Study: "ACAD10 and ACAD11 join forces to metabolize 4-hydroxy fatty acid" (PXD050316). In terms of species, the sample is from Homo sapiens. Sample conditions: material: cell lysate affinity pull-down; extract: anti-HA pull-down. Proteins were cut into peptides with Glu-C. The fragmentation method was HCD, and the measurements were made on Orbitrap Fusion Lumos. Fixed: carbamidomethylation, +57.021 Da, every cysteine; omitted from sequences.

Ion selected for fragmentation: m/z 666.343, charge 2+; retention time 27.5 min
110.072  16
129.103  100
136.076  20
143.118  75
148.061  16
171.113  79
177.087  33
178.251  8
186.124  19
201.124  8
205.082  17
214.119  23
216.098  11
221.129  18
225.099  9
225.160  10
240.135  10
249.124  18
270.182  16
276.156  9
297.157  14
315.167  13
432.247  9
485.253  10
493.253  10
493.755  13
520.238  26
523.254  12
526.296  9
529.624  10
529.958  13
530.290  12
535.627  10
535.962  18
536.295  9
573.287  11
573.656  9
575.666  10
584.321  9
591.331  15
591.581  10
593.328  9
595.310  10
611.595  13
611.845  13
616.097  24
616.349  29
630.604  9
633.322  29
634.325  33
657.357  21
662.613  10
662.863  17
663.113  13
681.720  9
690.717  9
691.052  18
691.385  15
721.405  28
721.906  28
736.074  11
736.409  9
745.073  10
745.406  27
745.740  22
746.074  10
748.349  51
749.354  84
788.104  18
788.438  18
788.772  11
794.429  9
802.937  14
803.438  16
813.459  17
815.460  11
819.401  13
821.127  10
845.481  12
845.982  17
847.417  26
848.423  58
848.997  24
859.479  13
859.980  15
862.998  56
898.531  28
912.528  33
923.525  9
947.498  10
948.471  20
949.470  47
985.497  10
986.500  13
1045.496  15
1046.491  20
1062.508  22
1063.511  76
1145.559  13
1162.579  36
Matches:
1. AVVNTVDISERE	0.99
PTMs: none | Elemental formula: C55H94N16O22 | Intensity explained: 18% | Bonds covered: 8 of 11 | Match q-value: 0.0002 | From protein: pre-rRNA 2'-O-ribose RNA methyltransferase FTSJ3 (FTSJ3, Q8IY81) | Residues: 766-777 | Precursor neutral mass: 1330.671 Da
What each peak is:
a2: 143.12
y1: 148.06
b2: 171.11
b3: 270.18
y4: 520.24
y5: 633.32
y6: 748.35
y7: 847.42
y8: 948.47
y9: 1062.51